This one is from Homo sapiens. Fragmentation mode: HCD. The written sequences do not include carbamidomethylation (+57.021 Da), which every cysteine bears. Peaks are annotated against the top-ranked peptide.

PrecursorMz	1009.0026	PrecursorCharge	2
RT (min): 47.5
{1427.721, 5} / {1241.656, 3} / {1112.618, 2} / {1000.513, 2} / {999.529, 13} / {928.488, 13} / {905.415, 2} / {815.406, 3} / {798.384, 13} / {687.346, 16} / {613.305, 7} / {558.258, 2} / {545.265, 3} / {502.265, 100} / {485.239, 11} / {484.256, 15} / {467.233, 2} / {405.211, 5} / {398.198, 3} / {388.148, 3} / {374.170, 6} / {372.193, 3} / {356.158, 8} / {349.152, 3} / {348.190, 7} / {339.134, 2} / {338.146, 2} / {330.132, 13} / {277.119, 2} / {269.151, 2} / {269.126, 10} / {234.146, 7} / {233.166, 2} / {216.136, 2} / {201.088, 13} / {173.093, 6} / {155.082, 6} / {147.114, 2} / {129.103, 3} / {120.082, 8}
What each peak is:
147.11 → y1 +K
234.15 → y2 +S
348.19 → y3 +N
405.21 → y4 +G
502.27 → y5 +P
687.35 → y7 +GQ
815.41 → y8 +Q
928.49 → y9 +L
999.53 → y10 +A
1112.62 → y11 +L
1241.66 → y12 +E
1427.72 → y14 +GE
201.09 → b2 +AE
330.13 → b3 +E
129.10 → y1-H2O
216.14 → y2-H2O
484.26 → y5-H2O
485.24 → y5-NH3
798.38 → y8-NH3
173.09 → a2
155.08 → internal PG
269.13 → internal PGN
277.12 → internal EF
356.16 → internal PGNS
120.08 → imm. F
Shortlist: {"AEEFLGEELALQGQPGNSK": "99%"}
Modifications: none
Elemental formula: C87H137N23O32
Precursor error: +5.3 ppm
Intensity explained: 86%
Cleavages seen: 14 of 18
Protein's organism: Homo sapiens
Precursor neutral mass: 2015.991 Da
Residues whose order the peaks leave open: A1-E2, F4-L5, G6-E7, G13-Q14